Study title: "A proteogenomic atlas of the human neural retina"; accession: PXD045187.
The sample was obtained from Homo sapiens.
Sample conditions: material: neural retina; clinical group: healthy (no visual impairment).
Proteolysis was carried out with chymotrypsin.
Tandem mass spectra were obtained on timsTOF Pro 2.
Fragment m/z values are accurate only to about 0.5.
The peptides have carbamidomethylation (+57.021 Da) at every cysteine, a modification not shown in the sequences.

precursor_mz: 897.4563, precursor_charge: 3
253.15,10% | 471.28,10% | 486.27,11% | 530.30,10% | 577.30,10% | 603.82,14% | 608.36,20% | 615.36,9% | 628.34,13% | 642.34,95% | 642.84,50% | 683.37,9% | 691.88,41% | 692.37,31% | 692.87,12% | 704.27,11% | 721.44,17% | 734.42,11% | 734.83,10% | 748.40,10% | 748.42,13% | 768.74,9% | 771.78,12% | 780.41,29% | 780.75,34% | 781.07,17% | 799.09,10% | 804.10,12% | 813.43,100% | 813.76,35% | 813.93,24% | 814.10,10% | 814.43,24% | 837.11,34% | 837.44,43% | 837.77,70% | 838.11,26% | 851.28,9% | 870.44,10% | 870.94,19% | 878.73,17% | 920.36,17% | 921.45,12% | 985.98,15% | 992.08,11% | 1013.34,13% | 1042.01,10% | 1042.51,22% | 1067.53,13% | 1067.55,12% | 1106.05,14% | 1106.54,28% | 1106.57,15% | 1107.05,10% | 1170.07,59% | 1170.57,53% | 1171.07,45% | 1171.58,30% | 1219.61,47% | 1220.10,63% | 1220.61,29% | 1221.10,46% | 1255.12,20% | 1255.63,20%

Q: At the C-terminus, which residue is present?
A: Tyrosine [Y].

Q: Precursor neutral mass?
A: Mass (neutral) 2689.347 Da, computed as (m/z − 1.00728) × 3.

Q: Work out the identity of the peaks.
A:
b11^2: 642.34
b21^2: 1220.10
b20^2: 1170.07
b10: 1170.57
b22^3: 837.44
b12^2: 691.88
b21^3: 813.76
b20^3: 780.75
b19^2: 1106.54
b18^2: 1042.51
b22^2: 1255.12
y5: 608.36
y6: 721.44
b13^2: 748.42
b14-18^2: 804.10
y12^2 or y6-17: 704.27
y2: 253.15
b7 or b15^2: 870.44
a4: 471.28

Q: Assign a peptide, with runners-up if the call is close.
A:
* RVENQENVSNLVIEDTELKQVAY (0.99)